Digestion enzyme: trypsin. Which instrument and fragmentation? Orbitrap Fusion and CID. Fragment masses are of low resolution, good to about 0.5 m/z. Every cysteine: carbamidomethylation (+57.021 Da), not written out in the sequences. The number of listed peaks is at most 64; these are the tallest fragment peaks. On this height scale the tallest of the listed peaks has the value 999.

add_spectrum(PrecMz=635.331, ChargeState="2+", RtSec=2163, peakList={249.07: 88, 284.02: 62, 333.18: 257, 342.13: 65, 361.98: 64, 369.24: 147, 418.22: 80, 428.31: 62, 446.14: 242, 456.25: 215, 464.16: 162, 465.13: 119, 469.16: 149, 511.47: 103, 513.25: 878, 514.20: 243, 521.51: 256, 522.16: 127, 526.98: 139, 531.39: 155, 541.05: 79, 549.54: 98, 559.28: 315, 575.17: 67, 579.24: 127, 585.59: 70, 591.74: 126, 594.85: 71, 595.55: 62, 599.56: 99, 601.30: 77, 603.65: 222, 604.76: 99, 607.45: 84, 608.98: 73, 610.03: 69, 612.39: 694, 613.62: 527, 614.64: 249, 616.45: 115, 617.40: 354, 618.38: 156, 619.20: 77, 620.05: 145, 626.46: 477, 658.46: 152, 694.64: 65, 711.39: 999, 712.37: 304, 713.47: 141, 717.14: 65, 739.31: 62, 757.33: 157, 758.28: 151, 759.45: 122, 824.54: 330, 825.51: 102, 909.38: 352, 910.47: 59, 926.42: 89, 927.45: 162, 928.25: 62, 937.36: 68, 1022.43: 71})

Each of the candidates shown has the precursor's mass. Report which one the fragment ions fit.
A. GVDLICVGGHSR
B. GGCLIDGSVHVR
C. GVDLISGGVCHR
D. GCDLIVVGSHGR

D - GCDLIVVGSHGR.

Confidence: 99%
Peak labels: b3 at 333.18, y3 at 369.24, a4 at 418.22, b4-H2O at 428.31, b4 at 446.14, y4 at 456.25, y5 at 513.25, y5 M+1 at 514.20, y10++ at 526.98, b5 at 559.28, y6 at 612.39, precursor-H2O++ at 626.46, b6 at 658.46, y7 at 711.39, y7 M+1 at 712.37, b7-H2O at 739.31, b7 at 757.33, y8 at 824.54, y8 M+1 at 825.51